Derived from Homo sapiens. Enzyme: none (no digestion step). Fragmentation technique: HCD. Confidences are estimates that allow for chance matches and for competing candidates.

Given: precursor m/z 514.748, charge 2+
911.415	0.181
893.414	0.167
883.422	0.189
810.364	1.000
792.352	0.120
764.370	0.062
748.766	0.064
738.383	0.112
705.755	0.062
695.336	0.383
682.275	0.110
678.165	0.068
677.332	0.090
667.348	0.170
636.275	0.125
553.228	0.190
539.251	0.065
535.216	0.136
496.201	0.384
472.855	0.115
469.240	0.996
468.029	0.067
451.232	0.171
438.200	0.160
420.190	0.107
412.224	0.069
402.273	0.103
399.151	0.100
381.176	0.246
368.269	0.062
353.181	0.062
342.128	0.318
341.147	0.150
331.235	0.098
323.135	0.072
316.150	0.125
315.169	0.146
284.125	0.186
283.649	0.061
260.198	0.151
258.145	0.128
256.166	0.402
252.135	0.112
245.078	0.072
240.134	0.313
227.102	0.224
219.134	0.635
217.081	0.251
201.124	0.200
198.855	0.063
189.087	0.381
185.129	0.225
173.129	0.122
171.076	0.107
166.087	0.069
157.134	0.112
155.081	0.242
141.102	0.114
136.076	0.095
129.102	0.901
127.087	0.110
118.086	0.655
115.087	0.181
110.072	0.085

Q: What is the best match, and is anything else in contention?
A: KEGPGPEDTV (confidence 99%)

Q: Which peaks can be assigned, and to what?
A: y1 (118.086), internal GP-CO (127.087), internal GP (155.081), internal DT-CO (189.087), y2-H2O (201.124), internal DT (217.081), y2 (219.134), internal PE (227.102), b2-H2O (240.134), internal ED (245.078), internal PGP (252.135), b2 (258.145), b6++ (283.649), internal EGP (284.125), b3 (315.169), y3-H2O (316.150), internal EGPG (341.147), internal PED (342.128), internal PGPE (381.176), internal GPED (399.151), b4 (412.224), b5-H2O (451.232), b5 (469.240), internal PGPED (496.201), b7-H2O (677.332), b7 (695.336), b8-H2O (792.352), b8 (810.364), a9 (883.422), b9 (911.415)